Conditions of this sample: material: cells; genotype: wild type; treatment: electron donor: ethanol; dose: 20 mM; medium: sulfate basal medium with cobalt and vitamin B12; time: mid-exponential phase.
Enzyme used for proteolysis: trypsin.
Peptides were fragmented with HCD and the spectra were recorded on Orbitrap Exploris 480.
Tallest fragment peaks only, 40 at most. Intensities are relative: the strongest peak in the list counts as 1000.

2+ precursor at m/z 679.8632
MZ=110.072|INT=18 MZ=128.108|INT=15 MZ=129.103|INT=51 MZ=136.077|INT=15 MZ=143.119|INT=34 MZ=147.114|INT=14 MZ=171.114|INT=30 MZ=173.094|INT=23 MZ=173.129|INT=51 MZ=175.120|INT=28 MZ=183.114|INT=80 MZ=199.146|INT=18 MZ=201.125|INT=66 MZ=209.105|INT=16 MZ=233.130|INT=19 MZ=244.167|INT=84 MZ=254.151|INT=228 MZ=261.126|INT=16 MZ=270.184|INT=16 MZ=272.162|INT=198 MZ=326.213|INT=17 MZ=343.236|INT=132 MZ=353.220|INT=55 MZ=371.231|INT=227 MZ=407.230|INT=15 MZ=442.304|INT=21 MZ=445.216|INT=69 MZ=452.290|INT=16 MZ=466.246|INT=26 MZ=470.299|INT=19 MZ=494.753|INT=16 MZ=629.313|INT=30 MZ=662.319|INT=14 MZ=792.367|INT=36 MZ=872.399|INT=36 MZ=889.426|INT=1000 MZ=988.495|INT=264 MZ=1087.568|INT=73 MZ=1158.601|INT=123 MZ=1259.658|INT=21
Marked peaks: 175.120 = y1+ +R; 466.246 = y4+ +GYA; 629.313 = y5+ +Y; 792.367 = y6+ +Y; 889.426 = y7+ +P; 445.216 = y7++; 988.495 = y8+ +V; 494.753 = y8++; 1087.568 = y9+ +V; 1158.601 = y10+ +A; 1259.658 = y11+ +T; 201.125 = b2+ +VT; 272.162 = b3+ +A; 371.231 = b4+ +V; 470.299 = b5+ +V; 872.399 = y7-NH3+; 183.114 = b2-H2O+; 254.151 = b3-H2O+; 353.220 = b4-H2O+; 452.290 = b5-H2O+; 173.129 = a2+; 244.167 = a3+; 343.236 = a4+; 442.304 = a5+; 143.119 = int. AV-CO; 171.114 = int. AV; 173.094 = int. TA; 199.146 = int. VV; 233.130 = int. PY-CO; 261.126 = int. PY; 270.184 = int. AVV; 136.077 = imm Y
Putative peptide: VTAVVPYYGYAR
Match confidence: 0.99
Mods: none
Molecular formula: C65H95N15O17
Monoisotopic mass: 1357.7030 Da
Precursor mass error: +6.5 ppm
Bond coverage: 9 of 11
Precursor neutral mass: 1357.712 Da